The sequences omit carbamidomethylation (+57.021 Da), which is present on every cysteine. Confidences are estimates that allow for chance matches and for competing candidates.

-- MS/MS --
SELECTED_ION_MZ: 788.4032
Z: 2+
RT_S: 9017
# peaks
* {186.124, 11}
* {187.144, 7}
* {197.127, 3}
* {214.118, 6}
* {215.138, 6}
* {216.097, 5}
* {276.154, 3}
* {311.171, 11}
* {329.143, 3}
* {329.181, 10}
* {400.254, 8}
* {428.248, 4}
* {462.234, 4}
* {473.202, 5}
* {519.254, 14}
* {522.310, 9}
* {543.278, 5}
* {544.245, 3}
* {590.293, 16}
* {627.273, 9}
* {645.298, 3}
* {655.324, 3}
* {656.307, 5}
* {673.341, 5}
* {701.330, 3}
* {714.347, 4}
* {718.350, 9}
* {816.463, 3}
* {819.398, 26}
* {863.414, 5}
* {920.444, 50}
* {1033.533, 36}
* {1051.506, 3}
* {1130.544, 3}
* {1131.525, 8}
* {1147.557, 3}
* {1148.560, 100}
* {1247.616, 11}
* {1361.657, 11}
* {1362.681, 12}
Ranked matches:
* LTNVDLTTQAGWEK 99%
Modifications: none | Precursor mass error: -1.4 ppm | Share of listed intensity explained: 84% | Backbone bonds with an ion: 11 of 13 | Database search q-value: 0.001 | Neutral mass: 1574.792 Da
Identified fragments: 186.124 -> internal-NV-CO | 187.144 -> a2+ | 197.127 -> b2-H2O+ | 214.118 -> internal-NV | 215.138 -> b2+ | 216.097 -> internal-TN | 276.154 -> y2+ | 311.171 -> b3-H2O+ | 329.143 -> internal-NVD | 329.181 -> b3+ | 400.254 -> a4+ | 428.248 -> b4+ | 462.234 -> y3+ | 519.254 -> y4+ | 543.278 -> b5+ | 590.293 -> y5+ | 701.330 -> y6-NH3+ | 718.350 -> y6+ | 819.398 -> y7+ | 920.444 -> y8+ | 1033.533 -> y9+ | 1130.544 -> y10-H2O+ | 1131.525 -> y10-NH3+ | 1148.560 -> y10+ | 1247.616 -> y11+ | 1361.657 -> y12+

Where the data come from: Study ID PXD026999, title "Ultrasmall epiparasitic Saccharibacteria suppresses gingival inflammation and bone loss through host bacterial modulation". Species sampled: Schaalia odontolytica. Recorded for this sample: material: cell wall; medium: brain heart infusion (BHI) broth; time: 24 h growth; extract: mutanolysin-released cell wall proteins. For digestion, trypsin was used. The instrument used was Orbitrap Fusion.